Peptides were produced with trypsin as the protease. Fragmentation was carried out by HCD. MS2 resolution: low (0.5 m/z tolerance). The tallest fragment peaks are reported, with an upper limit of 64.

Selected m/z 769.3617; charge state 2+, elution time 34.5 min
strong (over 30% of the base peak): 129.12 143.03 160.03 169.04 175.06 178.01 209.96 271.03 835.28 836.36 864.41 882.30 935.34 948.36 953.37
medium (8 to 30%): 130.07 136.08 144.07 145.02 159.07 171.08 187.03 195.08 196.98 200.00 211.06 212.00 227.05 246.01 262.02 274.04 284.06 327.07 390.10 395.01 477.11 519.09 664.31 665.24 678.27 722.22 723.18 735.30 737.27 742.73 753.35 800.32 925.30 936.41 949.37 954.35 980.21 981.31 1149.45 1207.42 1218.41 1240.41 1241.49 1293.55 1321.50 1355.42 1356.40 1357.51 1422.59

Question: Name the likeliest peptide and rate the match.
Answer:
1. ESGALTHGEAPVSGEP: very strong, 99%

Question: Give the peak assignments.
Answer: y14 at 1321.50; b3 +ESG at 274.04; b8 at 753.35; b9 +E at 882.30; b10 +A at 953.37; b12 +PV at 1149.45; b14 +SG at 1293.55; b15 +E at 1422.59; y2-H2O at 227.05; y3-H2O at 284.06; b4-H2O at 327.07; b7-H2O at 678.27; b8-H2O at 735.30; b9-H2O at 864.41; b10-H2O at 935.34; b13-H2O at 1218.41; a3 at 246.01; b10-H2O isotope at 936.41; b10 isotope at 954.35

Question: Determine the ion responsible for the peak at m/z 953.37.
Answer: It is b10 at m/z 953.37: the first 10 residues (ESGALTHGEA), charge 1+.

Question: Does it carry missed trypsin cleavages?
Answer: It has none.

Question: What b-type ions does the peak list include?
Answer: b3, b8, b9, b10, b12, b14 and b15.

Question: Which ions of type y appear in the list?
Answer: y14.